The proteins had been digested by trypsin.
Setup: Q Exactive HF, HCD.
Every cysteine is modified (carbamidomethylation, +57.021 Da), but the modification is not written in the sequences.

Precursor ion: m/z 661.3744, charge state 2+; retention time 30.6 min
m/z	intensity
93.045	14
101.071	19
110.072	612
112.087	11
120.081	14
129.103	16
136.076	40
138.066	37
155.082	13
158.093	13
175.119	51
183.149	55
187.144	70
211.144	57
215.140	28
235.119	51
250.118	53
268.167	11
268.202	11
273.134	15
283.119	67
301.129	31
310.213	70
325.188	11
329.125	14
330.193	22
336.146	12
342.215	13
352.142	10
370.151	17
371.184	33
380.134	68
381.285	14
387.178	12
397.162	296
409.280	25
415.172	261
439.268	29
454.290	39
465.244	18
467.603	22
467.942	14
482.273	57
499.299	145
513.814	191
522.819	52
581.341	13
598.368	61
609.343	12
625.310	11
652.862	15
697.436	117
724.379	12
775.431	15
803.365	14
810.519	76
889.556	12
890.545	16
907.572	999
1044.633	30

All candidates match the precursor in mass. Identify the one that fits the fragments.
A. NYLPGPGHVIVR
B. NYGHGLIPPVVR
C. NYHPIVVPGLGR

Option: C; peptide: NYHPIVVPGLGR.

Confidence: 99%
Peak labels: 175.119 [y1], 499.299 [y5], 598.368 [y6], 697.436 [y7], 810.519 [y8], 907.572 [y9], 454.290 [y9++], 1044.633 [y10], 522.819 [y10++], 415.172 [b3], 625.310 [b5], 724.379 [b6], 158.093 [y1-NH3], 482.273 [y5-NH3], 581.341 [y6-NH3], 890.545 [y9-NH3], 397.162 [b3-H2O], 250.118 [a2], 387.178 [a3], 652.862 [precursor-NH3++], 155.082 [int PG], 183.149 [int PI-CO], 211.144 [int PI], 235.119 [int HP], 268.167 [int PGL], 273.134 [int YH-CO], 301.129 [int YH], 310.213 [int PIV], 325.188 [int PGLG], 409.280 [int PIVV], 110.072 [H immonium], 112.087 [R-NH3 immonium], 136.076 [Y immonium]